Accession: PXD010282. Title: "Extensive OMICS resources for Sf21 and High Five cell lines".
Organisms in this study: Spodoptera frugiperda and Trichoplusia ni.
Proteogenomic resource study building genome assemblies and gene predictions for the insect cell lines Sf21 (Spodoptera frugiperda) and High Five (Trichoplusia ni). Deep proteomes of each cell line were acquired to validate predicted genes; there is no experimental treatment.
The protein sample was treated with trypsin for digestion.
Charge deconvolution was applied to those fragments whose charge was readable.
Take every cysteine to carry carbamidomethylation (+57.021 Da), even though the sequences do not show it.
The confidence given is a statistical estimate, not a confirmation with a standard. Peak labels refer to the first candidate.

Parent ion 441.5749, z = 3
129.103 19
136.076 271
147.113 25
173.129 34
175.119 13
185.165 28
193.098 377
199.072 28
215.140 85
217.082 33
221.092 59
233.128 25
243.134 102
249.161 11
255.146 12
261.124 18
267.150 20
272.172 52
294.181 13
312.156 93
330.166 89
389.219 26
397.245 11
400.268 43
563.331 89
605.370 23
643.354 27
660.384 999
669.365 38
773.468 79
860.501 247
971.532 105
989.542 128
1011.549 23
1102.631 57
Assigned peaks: y5 at 660.384, a2 at 193.098, immonium Y at 136.076, y7 at 860.501, y8 at 989.542, y8-H2O at 971.532, int LE at 243.134, int LES-H2O at 312.156, int LES at 330.166, y4 at 563.331, int LE-CO at 215.140, y6 at 773.468, b2 at 221.092, y9 at 1102.631, y2 at 272.172, y3 at 400.268, int ES at 217.082, int ES-H2O at 199.072, y5-NH3 at 643.354, int PYK at 389.219, int PY-CO at 233.128, int PY at 261.124, y1 at 175.119, y2-NH3 at 255.146
Plausible peptides: {"GYLESLPYKPR": 0.99}
Modifications: none
Precursor mass error: -0.1 ppm
Matched intensity: 93%
Backbone bonds with an ion: 9 of 10
Neutral mass: 1321.703 Da
Residues the ladder does not order: G1-Y2